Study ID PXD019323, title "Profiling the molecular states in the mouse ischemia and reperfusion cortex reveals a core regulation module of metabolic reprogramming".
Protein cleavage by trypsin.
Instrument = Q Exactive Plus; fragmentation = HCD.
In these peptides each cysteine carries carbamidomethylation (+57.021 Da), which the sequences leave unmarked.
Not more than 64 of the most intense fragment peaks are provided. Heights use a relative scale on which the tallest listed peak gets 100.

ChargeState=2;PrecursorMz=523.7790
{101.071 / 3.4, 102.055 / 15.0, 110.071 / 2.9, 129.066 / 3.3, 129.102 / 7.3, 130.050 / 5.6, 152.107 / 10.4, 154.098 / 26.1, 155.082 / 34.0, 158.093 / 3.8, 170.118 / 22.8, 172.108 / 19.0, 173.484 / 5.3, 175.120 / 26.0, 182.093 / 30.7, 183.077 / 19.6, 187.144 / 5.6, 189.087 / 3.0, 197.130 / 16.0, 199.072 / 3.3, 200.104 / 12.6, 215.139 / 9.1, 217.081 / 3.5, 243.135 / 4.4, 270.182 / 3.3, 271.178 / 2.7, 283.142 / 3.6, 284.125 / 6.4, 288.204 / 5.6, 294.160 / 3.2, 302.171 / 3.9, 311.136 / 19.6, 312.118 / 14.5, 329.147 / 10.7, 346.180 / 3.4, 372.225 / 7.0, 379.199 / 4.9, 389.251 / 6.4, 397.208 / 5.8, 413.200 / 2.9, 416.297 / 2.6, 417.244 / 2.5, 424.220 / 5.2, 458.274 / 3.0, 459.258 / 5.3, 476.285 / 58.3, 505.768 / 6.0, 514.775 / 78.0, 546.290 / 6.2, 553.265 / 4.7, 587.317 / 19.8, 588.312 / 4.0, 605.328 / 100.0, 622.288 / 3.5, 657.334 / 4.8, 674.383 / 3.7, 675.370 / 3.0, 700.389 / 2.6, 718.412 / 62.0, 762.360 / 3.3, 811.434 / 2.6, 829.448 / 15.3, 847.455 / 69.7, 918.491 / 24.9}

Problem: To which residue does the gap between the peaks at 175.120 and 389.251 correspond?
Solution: Gap of 214.131 observed, consistent with residue mass 214.132 for lysine (K) with hydroxyisobutyrylation.

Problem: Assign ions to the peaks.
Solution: a1 = 101.07; immonium E = 102.06; y1-17 = 158.09; a2 = 172.11; y1 = 175.12; b2-18 = 182.09; b2-17 = 183.08; ES-28 internal = 189.09; ES-18 internal = 199.07; b2 = 200.10; EI-28 internal = 215.14; ES internal = 217.08; EI internal = 243.14; y4-18^2 = 294.16; SK(hib) internal = 302.17; b3-18 = 311.14; b3-17 = 312.12; b3 = 329.15; y2-17 = 372.23; y2 = 389.25; b4-18 = 424.22; y3-18 = 458.27; y3-17 = 459.26; y3 = 476.29; prec-18^2 = 514.78; b5-18 = 553.27; y4-18 = 587.32; y4 = 605.33; y5 = 718.41; y6-18 = 829.45; y6 = 847.46; y7 = 918.49

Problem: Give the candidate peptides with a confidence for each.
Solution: QAEIESK(hib)R - 90%